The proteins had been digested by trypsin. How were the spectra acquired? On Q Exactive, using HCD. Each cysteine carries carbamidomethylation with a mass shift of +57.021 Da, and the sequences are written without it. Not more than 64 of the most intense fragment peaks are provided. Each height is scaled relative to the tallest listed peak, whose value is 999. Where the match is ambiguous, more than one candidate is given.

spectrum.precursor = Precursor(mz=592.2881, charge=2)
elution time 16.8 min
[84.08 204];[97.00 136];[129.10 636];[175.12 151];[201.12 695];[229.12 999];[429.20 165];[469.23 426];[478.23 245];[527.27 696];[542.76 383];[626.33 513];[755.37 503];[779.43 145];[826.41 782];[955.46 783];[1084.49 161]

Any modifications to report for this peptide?
Nope.

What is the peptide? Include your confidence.
VEEAEVSHQR
Posterior probability: 0.99
Other possibilities: nothing close

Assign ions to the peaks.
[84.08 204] n/a;[97.00 136] n/a;[129.10 636] n/a;[175.12 151] y1;[201.12 695] a2;[229.12 999] b2;[429.20 165] b4;[469.23 426] y8-18(2+);[478.23 245] y8(2+);[527.27 696] y4;[542.76 383] y9(2+);[626.33 513] y5;[755.37 503] y6;[779.43 145] n/a;[826.41 782] y7;[955.46 783] y8;[1084.49 161] y9

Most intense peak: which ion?
mz=229.12; ion=b2; description=the first 2 residues (VE), charge 1+

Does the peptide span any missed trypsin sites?
No, none.